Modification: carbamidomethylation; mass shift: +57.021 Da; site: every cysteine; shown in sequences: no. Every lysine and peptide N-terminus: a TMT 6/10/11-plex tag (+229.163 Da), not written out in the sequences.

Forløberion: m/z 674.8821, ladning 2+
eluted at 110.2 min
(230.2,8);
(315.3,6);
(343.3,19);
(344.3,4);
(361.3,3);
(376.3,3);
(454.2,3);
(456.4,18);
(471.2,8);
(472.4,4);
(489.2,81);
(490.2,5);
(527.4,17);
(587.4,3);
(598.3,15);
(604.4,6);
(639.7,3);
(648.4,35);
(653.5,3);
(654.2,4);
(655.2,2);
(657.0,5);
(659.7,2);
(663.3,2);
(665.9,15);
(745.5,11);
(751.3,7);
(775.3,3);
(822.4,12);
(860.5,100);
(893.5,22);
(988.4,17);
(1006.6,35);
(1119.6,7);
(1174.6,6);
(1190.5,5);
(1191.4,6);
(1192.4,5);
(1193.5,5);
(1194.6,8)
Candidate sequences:
- LLAAFDQWR (99%)
Mods: only the fixed ones
Formula: C61[13C]4H98N15[15N]O15
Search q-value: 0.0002
From protein: Dihydropyrimidinase-related protein 2 (Dpysl2, O08553)
Protein positions: 116-124
Measured neutral mass: 1347.750 Da
Residues whose order the peaks leave open: none
Peak labels:
(230.2,8) unknown;
(315.3,6) a1;
(343.3,19) b1;
(344.3,4) unknown;
(361.3,3) y2;
(376.3,3) y5++;
(454.2,3) unknown;
(456.4,18) b2;
(471.2,8) y3-H2O;
(472.4,4) unknown;
(489.2,81) y3;
(490.2,5) y3 iso1;
(527.4,17) b3;
(587.4,3) unknown;
(598.3,15) b4;
(604.4,6) y4;
(639.7,3) unknown;
(648.4,35) unknown;
(653.5,3) unknown;
(654.2,4) unknown;
(655.2,2) unknown;
(657.0,5) unknown;
(659.7,2) unknown;
(663.3,2) unknown;
(665.9,15) precursor-H2O++;
(745.5,11) b5;
(751.3,7) y5;
(775.3,3) unknown;
(822.4,12) y6;
(860.5,100) b6;
(893.5,22) y7;
(988.4,17) b7 or y8-H2O;
(1006.6,35) y8;
(1119.6,7) unknown;
(1174.6,6) b8;
(1190.5,5) unknown;
(1191.4,6) unknown;
(1192.4,5) unknown;
(1193.5,5) unknown;
(1194.6,8) unknown

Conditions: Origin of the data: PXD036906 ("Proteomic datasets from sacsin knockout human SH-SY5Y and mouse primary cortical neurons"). Sample organism: Mus musculus. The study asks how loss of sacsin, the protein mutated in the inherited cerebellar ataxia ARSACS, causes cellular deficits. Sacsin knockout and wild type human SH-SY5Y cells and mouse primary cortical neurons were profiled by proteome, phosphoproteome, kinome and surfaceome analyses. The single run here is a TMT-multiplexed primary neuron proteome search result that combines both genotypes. The digest was prepared with trypsin. Peptide fragmentation: CID. Fragment tolerance: 0.5 m/z.